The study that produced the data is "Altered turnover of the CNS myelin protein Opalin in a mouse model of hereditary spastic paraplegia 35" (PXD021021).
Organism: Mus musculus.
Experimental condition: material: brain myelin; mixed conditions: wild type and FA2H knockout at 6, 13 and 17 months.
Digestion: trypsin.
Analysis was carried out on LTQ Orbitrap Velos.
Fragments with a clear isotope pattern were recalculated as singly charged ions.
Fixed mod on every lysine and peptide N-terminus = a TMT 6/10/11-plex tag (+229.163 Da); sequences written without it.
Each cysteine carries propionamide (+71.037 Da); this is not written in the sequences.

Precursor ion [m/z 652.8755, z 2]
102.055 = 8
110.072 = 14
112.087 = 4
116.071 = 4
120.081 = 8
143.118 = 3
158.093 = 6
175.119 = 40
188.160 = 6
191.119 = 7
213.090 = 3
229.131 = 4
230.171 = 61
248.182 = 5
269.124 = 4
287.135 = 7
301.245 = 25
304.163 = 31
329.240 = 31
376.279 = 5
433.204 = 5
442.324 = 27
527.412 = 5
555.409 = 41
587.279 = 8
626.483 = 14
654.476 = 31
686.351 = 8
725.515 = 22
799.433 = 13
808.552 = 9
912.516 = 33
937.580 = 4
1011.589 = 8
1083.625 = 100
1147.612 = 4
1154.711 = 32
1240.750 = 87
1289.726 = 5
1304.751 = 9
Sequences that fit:
1. VLLVAM(ox)EER (99%)
Elemental formula: C54[13C]4H102N13[15N]O17S | Calculated monoisotopic mass: 1303.7373 Da | Precursor error: -0.6 ppm | Bonds covered: 8 of 8 | From protein: Aldehyde dehydrogenase family 3 member B1 (Aldh3b1, Q80VQ0) | Location: 453-461 | Species: Mus musculus | Measured neutral mass: 1303.736 Da
Peak labels:
* 102.055 = imm. E
* 112.087 = imm. R-17
* 158.093 = y1-17
* 175.119 = y1
* 230.171 = cleaved tag
* 287.135 = y2-17
* 301.245 = a1
* 304.163 = y2
* 329.240 = b1
* 433.204 = y3
* 442.324 = b2
* 527.412 = a3
* 555.409 = b3
* 587.279 = y5-64
* 626.483 = a4
* 654.476 = b4
* 686.351 = y6-64
* 725.515 = b5
* 799.433 = y7-64
* 808.552 = b6-64
* 912.516 = y8-64
* 1304.751 = precursor